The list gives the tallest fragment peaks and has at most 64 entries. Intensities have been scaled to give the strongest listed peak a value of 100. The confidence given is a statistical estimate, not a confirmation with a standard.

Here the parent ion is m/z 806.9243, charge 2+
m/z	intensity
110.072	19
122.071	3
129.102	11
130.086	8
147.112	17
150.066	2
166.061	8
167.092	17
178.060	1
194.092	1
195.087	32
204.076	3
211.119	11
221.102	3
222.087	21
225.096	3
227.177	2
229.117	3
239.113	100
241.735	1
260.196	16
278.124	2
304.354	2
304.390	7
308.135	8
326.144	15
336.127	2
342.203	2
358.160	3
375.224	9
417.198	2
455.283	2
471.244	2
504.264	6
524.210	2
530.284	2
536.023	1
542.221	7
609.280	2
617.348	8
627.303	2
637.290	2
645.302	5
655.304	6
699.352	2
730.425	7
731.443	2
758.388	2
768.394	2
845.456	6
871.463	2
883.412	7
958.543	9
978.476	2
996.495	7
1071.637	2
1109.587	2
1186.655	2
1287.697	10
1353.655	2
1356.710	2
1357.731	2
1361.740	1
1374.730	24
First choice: THSTDILDLLEDLK
Reliability: possible
Competing matches: THSTDILDLLEDIK (possible)
Leucine and isoleucine cannot be told apart here.
Assignments (top candidate):
- 239.113: b2
- 1374.730: y12
- 110.072: imm H
- 147.112: y1
- 260.196: y2
- 326.144: b3
- 129.102: y1-H2O
- 211.119: a2
- 1287.697: y11
- 958.543: y8
- 375.224: y3
- 130.086: y1-NH3
- 617.348: y5
- 308.135: b3-H2O
- 542.221: b5
- 996.495: b9
- 730.425: y6
- 883.412: b8
- 655.304: b6
- 845.456: y7
- 504.264: y4
- 358.160: LED internal
- 225.096: HS internal
- 221.102: b2-H2O
- 229.117: DI internal
- 524.210: b5-H2O
- 1186.655: y10
- 455.283: ILDL internal
- 471.244: DLLE internal
- 417.198: STDI internal
- 1356.710: y12-H2O
- 1071.637: y9
- 227.177: IL internal
- 1353.655: b12
- 978.476: b9-H2O
- 637.290: b6-H2O
- 768.394: b7
- 342.203: DIL internal
- 1109.587: b10

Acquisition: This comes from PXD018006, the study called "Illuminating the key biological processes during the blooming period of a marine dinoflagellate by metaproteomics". Origin (species): Prorocentrum donghaiense. The digest was prepared with trypsin. Fragmentation by HCD; spectra measured on Q Exactive HF.